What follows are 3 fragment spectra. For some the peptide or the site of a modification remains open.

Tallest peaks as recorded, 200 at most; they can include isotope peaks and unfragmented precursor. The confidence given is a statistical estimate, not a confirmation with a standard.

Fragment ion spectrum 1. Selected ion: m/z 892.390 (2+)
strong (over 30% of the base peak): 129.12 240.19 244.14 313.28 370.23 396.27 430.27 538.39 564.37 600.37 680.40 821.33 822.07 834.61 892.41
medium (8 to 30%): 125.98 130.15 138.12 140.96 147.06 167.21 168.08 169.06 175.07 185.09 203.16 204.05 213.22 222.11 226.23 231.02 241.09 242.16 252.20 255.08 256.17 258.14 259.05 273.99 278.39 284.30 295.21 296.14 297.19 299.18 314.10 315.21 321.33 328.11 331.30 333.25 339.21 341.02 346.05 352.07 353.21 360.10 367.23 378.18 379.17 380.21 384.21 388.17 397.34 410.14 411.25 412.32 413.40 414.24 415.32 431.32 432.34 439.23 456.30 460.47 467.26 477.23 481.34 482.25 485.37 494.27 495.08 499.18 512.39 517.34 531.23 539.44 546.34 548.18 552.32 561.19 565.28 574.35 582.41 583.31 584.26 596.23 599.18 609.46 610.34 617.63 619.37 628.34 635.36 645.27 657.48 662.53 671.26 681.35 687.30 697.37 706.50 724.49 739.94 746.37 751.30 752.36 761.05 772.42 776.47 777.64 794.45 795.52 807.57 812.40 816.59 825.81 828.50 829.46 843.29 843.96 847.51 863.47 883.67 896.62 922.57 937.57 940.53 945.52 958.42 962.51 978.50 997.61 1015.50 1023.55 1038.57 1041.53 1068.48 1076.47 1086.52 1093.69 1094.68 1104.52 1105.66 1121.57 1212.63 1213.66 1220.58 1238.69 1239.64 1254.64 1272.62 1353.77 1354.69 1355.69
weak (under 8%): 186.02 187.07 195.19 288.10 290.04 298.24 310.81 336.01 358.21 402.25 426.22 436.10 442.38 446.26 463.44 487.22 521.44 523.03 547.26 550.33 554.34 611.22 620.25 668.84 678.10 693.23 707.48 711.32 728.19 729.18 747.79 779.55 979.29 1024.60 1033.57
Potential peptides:
1. KEGDGSATTDAAPATS(ph)PK	80%
2. KEGDGSATTDAAPAT(ph)SPK	15%
Peaks accounted for, taking the likeliest candidate: 129.12 y1-H2O, 430.27 b4, 680.40 y6, 244.14 y2, 240.19 b2-H2O, 600.37 y13-H3PO4^2, 313.28 y3-H3PO4, 1104.52 b12, 582.41 y6-H3PO4, 226.23 y2-H2O, 315.21 b3, 751.30 y7, 1105.66 b12+i, 1038.57 y10, 147.06 y1, 258.14 b2, 883.67 precursor-H2O^2, 681.35 y6+i, 431.32 b4+i, 962.51 b10, 1086.52 b12-H2O, 752.36 y7+i, 937.57 y9, 628.34 b7-NH3, 574.35 b6, 1041.53 y11-H3PO4, 1272.62 b14, 847.51 b9, 940.53 y10-H3PO4, 645.27 b7, 724.49 y8-H3PO4, 512.39 y4, 1254.64 b14-H2O, 746.37 b8, 485.37 y5-H3PO4, 1015.50 b11-H2O, 779.55 y17-H3PO4^2, 728.19 b8-H2O, 1033.57 b11, 521.44 y11-H3PO4^2, 487.22 b5, 402.25 a4

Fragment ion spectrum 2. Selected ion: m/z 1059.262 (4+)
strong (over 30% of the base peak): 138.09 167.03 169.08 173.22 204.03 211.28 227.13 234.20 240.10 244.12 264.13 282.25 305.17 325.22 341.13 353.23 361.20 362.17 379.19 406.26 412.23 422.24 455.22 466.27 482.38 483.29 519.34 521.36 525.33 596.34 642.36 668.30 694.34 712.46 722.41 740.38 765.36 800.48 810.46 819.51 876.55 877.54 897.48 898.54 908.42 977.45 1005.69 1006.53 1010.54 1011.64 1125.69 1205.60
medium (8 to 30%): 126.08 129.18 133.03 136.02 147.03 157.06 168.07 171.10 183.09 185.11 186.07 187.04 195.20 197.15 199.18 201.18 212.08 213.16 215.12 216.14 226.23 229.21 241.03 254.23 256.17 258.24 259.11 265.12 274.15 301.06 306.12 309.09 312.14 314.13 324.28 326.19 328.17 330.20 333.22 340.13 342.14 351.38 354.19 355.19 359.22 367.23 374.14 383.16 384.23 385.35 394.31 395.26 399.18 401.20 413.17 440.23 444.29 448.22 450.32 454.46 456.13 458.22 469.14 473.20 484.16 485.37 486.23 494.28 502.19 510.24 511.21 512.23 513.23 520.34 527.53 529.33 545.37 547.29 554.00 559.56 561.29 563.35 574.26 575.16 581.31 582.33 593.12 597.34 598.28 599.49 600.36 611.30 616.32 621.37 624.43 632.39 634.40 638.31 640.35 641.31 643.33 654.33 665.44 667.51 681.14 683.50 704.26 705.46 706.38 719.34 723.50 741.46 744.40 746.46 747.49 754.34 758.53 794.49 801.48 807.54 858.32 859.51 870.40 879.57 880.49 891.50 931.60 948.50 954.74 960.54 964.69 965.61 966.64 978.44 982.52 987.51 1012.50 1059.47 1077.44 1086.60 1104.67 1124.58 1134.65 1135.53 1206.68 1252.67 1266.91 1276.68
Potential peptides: not identified

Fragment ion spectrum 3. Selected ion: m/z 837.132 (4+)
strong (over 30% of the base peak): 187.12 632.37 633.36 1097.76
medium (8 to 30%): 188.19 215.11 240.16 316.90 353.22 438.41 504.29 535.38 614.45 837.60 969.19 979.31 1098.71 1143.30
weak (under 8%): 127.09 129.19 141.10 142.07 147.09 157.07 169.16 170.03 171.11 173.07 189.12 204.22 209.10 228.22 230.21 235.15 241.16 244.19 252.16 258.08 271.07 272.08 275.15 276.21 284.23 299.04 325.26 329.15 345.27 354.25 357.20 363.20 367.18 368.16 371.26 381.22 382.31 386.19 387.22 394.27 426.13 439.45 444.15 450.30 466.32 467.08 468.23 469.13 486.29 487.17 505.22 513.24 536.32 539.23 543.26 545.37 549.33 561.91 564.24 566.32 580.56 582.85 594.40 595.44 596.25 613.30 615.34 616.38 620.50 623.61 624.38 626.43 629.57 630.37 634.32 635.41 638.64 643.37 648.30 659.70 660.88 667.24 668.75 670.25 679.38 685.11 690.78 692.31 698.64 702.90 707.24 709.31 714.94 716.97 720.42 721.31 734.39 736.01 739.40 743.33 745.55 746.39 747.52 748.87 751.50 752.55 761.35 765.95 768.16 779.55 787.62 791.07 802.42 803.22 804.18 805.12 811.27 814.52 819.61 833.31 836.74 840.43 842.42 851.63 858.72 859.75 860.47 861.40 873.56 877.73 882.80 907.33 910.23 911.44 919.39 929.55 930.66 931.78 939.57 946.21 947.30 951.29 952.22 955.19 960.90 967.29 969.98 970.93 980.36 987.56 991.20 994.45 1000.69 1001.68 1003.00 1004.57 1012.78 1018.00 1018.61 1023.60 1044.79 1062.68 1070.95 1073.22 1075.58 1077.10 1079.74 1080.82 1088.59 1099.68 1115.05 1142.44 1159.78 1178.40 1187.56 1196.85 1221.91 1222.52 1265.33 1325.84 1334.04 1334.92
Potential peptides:
1. DVGDGSSTSSAGSGGS(ph)PDHHHHVPAALLPPGPHK	80%
2. DVGDGSSTSSAGS(ph)GGSPDHHHHVPAALLPPGPHK	5%
3. anything else	15%
Peaks accounted for, taking the likeliest candidate: 187.12 a2, 632.37 y6, 1097.76 y11, 633.36 y6+i, 1098.71 y11+i, 215.11 b2, 535.38 y5, 438.41 y4, 979.31 y18^2, 614.45 y6-H2O, 316.90 y6^2, 745.55 y7, 1196.85 y12, 1000.69 y10, 536.32 y5+i, 615.34 y6-H2O+i, 439.45 y4+i, 746.39 y7+i, 858.72 y8, 284.23 y2, 1001.68 y10+i

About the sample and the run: Material from Mus musculus was analysed. Analysis was carried out on Orbitrap Fusion Lumos. Fragments were measured at unit resolution, so match them within 0.5 m/z.